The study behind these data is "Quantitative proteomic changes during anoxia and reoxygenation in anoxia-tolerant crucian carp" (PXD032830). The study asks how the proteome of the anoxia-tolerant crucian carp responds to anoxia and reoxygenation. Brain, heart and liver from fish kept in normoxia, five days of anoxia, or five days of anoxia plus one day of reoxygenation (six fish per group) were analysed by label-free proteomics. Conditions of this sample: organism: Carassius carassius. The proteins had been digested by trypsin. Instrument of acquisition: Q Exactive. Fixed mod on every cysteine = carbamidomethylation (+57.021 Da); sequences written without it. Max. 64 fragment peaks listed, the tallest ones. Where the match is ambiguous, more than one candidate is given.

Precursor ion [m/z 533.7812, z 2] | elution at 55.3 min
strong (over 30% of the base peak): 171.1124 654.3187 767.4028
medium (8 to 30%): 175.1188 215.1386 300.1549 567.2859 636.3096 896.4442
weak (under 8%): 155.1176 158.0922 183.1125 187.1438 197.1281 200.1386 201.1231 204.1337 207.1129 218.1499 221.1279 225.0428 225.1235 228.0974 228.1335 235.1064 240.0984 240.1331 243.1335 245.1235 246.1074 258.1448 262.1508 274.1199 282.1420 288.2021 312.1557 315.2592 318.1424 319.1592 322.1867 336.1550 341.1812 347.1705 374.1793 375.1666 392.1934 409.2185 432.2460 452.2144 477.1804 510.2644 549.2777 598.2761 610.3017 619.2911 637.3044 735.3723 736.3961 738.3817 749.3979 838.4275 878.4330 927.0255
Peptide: GLEISGTFSR
Estimated confidence: confident, 99%
Mods: none
Chemical formula: C46H75N13O16
Theoretical neutral mass: 1065.5455 Da
Explained intensity: 84%
Measured neutral mass: 1065.548 Da
Stretches of unproven order: G1-L2
Assigned peaks: y1 (175.1188); y2 (262.1508); y3 (409.2185); y4 (510.2644); y5 (567.2859); y6 (654.3187); y7 (767.4028); y8 (896.4442); b2 (171.1124); b3 (300.1549); y1-17 (158.0922); y2-17 (245.1235); y3-17 (392.1934); y5-18 (549.2777); y6-18 (636.3096); y7-18 (749.3979); y8-18 (878.4330); b3-18 (282.1420); int IS-18 (183.1125); int IS (201.1231); int FS-28 (207.1129); int LE-28 (215.1386); int LE-18 (225.1235); int SGT-18 (228.0974); int FS (235.1064); int ISG-18 (240.1331); int LE (243.1335); int SGT (246.1074); int ISG (258.1448); int TFS-18 (318.1424); int TFS (336.1550)